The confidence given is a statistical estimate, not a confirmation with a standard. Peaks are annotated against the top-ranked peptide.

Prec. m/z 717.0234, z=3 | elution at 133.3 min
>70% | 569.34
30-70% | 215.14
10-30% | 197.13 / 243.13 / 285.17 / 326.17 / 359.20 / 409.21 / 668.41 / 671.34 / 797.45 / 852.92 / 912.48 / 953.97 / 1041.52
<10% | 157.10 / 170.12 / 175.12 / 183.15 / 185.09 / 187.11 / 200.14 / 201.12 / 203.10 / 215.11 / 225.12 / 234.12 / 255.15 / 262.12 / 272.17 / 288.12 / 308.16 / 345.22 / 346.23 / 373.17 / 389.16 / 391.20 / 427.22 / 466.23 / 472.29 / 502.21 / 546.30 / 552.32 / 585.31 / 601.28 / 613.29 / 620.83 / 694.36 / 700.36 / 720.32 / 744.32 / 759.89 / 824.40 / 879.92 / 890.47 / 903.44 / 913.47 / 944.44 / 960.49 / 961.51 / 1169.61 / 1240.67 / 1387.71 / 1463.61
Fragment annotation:
mz,ion
569.34,y5
215.14,a2
953.97,y17^2
285.17,y5^2
1041.52,y9
359.20,y3
326.17,b3-H2O
852.92,y15^2
243.13,b2
175.12,y1
272.17,y2
903.44,y16^2
1169.61,y10
613.29,b6-H2O
185.09,SP internal
472.29,y4
225.12,b2-H2O
427.22,b4-H2O
759.89,y13^2
288.12,TGE internal
200.14,AK internal
824.40,y14^2
255.15,y2-NH3
585.31,y10^2
744.32,b7-H2O
201.12,IS internal
203.10,TT internal
157.10,SP-CO internal
389.16,TTGE internal
620.83,y11^2
1387.71,y12
694.36,y12^2
552.32,y5-NH3
Best match: EITTGEMFAKDN(+0.98)EIPISPR (confidence 90%)
Molecular formula: C93H149N23O33S
Theoretical neutral mass: 2148.0409 Da
Cleavages seen: 14 of 18
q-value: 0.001
Residues whose order the peaks leave open: E1-I2, D11-I14

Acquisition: The sample was obtained from Phormidium sp. OSCR. The sample: material: cell pellet; treatment: 13C-bicarbonate (2% 13C); setting: stirred photobioreactor, 16:8 h light:dark. Enzyme: trypsin. Note that the data were acquired on Q Exactive with HCD fragmentation.